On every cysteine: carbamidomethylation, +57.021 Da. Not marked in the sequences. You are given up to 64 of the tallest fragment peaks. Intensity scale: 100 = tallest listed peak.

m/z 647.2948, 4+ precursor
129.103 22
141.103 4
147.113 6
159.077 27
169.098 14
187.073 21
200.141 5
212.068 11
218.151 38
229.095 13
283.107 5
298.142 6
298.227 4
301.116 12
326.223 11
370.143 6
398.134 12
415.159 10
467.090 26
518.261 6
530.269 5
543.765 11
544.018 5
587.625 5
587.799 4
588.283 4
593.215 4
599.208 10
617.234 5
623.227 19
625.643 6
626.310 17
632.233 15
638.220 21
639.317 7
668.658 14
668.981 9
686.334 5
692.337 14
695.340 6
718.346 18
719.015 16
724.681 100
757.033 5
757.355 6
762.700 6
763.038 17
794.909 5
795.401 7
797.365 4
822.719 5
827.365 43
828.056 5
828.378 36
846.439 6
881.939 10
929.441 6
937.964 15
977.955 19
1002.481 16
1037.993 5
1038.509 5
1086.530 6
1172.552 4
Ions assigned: 129.103 y1-H2O+, 141.103 internal PA-CO, 147.113 y1+, 159.077 a2+, 169.098 internal PA, 187.073 b2+, 200.141 y2-H2O+, 218.151 y2+, 229.095 internal NN, 283.107 b3-H2O+, 298.142 internal PAE, 301.116 b3+, 398.134 b4-NH3+, 415.159 b4+, 518.261 y6+, 530.269 y16+++, 587.625 y18+++, 625.643 y19+++, 668.658 y20+++, 686.334 y14-H2O++, 692.337 y21+++, 695.340 y14++, 718.346 y8+, 724.681 y22+++, 762.700 y23+++, 794.909 y16++, 846.439 y9+, 929.441 y19-NH3++, 937.964 y19++, 1002.481 y20++, 1037.993 y21++, 1086.530 y22++
Assignment: DANNPAENGDAKTDQAQKAEGAGDAK
Reliability: confident
PTMs: none; Chemical formula: C102H164N34O45; Calculated monoisotopic mass: 2585.1590 Da; Mass error: -3.4 ppm; Matched intensity: 54%; Bonds covered: 14 of 25; Protein: Non-histone chromosomal protein HMG-17 (Hmgn2, P09602); Species: Mus musculus; Order not shown by the fragments: D1-A2, G9-D10, A11-K12, T13-Q17, A19-E20, G21-D24

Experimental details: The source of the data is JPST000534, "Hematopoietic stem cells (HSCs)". In terms of species, the sample is from Mus musculus. Experimental condition: material: hematopoietic stem cells. The protease used was trypsin. Measurements were performed with Orbitrap Fusion Lumos as the instrument.